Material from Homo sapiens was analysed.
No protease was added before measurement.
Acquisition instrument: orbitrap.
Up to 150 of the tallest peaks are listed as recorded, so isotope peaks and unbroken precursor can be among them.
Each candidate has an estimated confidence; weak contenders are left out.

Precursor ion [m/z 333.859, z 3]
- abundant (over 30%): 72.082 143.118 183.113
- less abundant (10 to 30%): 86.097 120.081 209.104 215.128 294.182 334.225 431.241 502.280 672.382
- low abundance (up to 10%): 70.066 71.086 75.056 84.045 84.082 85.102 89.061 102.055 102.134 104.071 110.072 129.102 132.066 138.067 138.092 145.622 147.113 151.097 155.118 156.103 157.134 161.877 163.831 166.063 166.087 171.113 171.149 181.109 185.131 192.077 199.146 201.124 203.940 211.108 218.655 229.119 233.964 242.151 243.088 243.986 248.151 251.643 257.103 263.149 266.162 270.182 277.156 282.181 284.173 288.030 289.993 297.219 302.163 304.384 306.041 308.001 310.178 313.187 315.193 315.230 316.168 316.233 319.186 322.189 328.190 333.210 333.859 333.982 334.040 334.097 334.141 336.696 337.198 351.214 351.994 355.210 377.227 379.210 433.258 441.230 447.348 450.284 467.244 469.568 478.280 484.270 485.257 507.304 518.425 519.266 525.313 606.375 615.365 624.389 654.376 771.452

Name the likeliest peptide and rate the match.
1) EVVGIAHKF (near certain, 99%)

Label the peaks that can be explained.
72.082 = immonium V; 84.045 = immonium E-H2O; 84.082 = immonium K-NH3; 86.097 = immonium L/I; 102.055 = a1; 110.072 = immonium H; 120.081 = immonium F; 143.118 = int(GI-CO); 157.134 = int(IA-CO); 166.087 = y1; 171.113 = int(GI); 171.149 = int(VV-CO); 181.109 = int(AH-CO); 185.131 = int(IA); 199.146 = int(VV); 201.124 = a2; 209.104 = int(AH); 211.108 = b2-H2O; 229.119 = b2; 242.151 = int(GIA); 251.643 = y4 2+; 266.162 = int(HK); 270.182 = int(VGI); 277.156 = y2-NH3; 294.182 = y2; 310.178 = b3-H2O; 322.189 = int(IAH); 328.190 = b3; 333.859 = p 3+; 336.696 = y6 2+; 337.198 = int(AHK); 379.210 = int(GIAH); 431.241 = y3; 450.284 = int(IAHK); 484.270 = y4-H2O; 485.257 = y4-NH3; 502.280 = y4; 615.365 = y5; 672.382 = y6; 771.452 = y7

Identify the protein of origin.
Phytanoyl-CoA dioxygenase, peroxisomal (PHYH, O14832), residues 303 to 311.

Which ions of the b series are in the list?
b2 and b3.

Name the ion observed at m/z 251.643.
The ion at m/z 251.643 is y4 2+, corresponding to the last 4 residues (AHKF), charge 2+.